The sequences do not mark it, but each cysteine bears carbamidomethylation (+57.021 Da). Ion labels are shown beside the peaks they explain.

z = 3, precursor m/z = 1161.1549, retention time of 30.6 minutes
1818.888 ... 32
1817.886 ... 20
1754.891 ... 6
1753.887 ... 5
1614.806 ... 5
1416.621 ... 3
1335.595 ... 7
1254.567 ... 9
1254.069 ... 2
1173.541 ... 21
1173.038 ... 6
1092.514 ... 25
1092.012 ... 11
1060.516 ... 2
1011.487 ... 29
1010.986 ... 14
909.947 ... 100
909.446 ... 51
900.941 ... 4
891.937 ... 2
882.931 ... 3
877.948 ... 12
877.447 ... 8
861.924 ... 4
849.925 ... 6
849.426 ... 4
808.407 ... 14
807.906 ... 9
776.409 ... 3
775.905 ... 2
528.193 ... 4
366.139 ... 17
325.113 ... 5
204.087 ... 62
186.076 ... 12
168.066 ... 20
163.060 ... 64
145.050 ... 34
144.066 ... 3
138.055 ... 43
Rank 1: unknown
Precursor neutral mass: 3480.443 Da

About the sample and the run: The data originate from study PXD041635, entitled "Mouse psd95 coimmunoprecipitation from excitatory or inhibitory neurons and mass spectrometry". The sample was taken from Mus musculus. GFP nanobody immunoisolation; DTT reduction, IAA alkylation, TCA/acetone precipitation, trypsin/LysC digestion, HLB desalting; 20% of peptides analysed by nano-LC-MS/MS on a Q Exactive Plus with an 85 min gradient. Recorded for this sample: genotype: PSD95-GFP knock-in, Cre in CaMKII excitatory neurons; neuron type: excitatory; extract: GFP nanobody pull-down of PSD95 complexes. Enzyme: trypsin. Ions fragmented via HCD.